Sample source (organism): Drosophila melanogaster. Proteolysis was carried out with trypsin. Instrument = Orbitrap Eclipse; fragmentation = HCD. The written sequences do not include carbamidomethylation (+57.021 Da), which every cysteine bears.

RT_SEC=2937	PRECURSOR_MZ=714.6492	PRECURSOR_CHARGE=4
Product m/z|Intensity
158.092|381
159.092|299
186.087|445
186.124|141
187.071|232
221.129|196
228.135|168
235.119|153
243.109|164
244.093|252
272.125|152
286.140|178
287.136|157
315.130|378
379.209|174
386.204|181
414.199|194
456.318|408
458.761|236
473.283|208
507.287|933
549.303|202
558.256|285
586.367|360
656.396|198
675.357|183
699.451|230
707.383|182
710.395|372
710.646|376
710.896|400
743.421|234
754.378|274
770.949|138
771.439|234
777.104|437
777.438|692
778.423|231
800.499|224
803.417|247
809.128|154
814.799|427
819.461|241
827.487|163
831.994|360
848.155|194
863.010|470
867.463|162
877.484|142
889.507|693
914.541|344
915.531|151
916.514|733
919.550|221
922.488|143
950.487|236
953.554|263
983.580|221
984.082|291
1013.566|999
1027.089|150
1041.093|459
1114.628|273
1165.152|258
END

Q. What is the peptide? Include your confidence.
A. AGGEVLTFDQLALRSPTGKNTLLLQGR (99%)

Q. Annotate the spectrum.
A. 777.44 = y21+++ M+1, 863.01 = y16++, 1041.09 = y19++, 186.09 = b3, 777.10 = y21+++, 814.80 = y22+++, 710.90 = precursor-NH3++++ M+2, 158.09 = a3, 315.13 = b4, 710.65 = precursor-NH3++++ M+1, 710.40 = precursor-NH3++++, 586.37 = y5, 914.54 = y8, 984.08 = y18++ M+1, 1114.63 = y20++, 1165.15 = y21++, 244.09 = int. GGE, 743.42 = y20+++, 699.45 = y6, 800.50 = y7, 919.55 = y17++, 983.58 = y18++, 473.28 = y4, 414.20 = b5, 386.20 = a5, 286.14 = int. GEV, 827.49 = y15++, 287.14 = a4, 770.95 = y14++
Probable co-eluting peptide: NAGVLPHVQKSWYTVMGAGARGYKWAEVNVPPYAEPVIK (6+), giving 243.11 = b3, 456.32 = y4, 656.40 = y6, 819.46 = y7, 916.51 = y8, 1013.57 = y9